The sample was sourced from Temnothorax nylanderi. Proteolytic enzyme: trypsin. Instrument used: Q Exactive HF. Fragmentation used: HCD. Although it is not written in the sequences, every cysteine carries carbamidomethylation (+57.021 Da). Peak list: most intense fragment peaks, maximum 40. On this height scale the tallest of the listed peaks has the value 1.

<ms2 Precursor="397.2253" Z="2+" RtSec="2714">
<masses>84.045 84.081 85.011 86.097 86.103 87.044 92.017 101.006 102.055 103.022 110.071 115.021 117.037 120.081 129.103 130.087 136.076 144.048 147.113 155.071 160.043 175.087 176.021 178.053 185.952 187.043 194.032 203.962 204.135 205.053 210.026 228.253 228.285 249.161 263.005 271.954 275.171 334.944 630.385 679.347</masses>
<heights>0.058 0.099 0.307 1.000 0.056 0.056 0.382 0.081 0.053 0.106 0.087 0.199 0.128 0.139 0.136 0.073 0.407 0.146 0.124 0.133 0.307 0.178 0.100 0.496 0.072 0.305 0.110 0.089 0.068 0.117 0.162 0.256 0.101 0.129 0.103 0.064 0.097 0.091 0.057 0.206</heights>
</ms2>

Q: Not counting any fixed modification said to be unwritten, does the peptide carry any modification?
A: No, none to report.

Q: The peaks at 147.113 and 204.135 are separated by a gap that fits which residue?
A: The match is glycine (G): gap 57.022, residue mass 57.021.

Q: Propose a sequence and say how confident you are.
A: {"YLLEAGK": 0.98}

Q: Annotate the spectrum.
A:
147.113	y1
204.135	y2
275.171	y3
630.385	y6
129.103	y1-H2O
130.087	y1-NH3
249.161	a2
84.045	imm. E-H2O
84.081	imm. K-NH3
86.097	imm. L/I
102.055	imm. E
136.076	imm. Y

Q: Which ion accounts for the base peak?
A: That's imm. L/I at m/z 86.097, in other words the immonium ion of leucine or isoleucine.

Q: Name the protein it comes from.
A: Uridine 5'-monophosphate synthase (LOC112458355, A0A6J1QA70, Temnothorax curvispinosus), residues 178 to 184; number of other genes with the same peptide: 1.

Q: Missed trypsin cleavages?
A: The peptide contains none.

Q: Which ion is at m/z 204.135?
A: The peak at m/z 204.135 belongs to y2, i.e. the last 2 residues (GK), charge 1+.